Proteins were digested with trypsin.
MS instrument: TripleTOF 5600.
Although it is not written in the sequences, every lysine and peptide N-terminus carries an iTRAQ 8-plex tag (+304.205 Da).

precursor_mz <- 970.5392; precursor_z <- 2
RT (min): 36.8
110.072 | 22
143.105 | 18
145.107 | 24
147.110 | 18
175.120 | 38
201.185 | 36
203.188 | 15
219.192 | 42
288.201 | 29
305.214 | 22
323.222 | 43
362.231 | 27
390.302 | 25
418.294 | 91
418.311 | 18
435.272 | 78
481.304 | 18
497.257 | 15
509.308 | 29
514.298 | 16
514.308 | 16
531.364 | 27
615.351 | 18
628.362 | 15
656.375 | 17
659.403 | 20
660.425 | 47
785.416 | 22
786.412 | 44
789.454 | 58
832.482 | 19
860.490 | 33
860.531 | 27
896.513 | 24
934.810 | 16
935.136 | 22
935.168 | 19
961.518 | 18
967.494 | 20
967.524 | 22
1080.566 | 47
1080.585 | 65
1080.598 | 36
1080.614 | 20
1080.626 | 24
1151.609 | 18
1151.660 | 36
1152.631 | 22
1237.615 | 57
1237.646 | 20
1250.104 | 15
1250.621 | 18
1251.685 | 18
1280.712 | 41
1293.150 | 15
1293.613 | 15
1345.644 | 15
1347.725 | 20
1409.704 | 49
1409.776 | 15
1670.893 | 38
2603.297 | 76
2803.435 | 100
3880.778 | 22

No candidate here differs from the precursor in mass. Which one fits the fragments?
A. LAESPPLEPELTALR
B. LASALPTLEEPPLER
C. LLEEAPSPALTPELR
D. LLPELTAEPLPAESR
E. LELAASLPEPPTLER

Answer: C
How many b and y ions does each candidate match? 3 for A, 3 for B, 12 for C, 3 for D and 4 for E.

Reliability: 99%
Ion assignments:
175.120  y1
288.201  y2
514.298  y4
615.351  y5
896.513  y8
1080.598  y10
1151.660  y11
1409.704  y13
418.294  b1
660.425  b3
789.454  b4
860.490  b5
390.302  a1